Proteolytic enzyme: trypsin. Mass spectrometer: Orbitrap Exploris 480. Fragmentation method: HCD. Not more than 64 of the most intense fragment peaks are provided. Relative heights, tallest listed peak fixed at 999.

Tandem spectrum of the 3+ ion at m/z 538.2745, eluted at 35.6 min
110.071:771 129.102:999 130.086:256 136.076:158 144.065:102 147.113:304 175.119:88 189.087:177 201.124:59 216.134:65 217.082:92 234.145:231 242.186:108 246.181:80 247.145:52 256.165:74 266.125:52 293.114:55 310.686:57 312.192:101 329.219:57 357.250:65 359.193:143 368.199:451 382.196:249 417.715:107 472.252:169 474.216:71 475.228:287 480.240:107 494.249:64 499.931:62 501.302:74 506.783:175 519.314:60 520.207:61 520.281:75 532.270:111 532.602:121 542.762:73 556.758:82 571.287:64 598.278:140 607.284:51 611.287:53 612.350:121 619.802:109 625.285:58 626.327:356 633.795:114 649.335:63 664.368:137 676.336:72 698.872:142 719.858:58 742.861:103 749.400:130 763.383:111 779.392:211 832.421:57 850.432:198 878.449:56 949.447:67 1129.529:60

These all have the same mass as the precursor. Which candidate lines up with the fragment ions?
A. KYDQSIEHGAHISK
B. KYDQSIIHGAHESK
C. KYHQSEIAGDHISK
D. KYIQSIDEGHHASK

Answer: A
b and y ion matches: 8 for A, 5 for B, 5 for C and 3 for D.

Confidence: high, 99%
Ion assignments: 147.113 y1+ +K, 234.145 y2+ +S, 612.350 y6+, 749.400 y7+ +H, 878.449 y8+ +E, 742.861 y13++, 1129.529 b10+, 633.795 b11++ +H, 129.102 y1-H2O+, 130.086 y1-NH3+, 216.134 y2-H2O+, 329.219 y3-H2O+, 556.758 b10-NH3++, 625.285 b11-NH3++, 532.270 p-H2O+++, 532.602 p-NH3+++, 266.125 int HGA, 110.071 immonium H, 136.076 immonium Y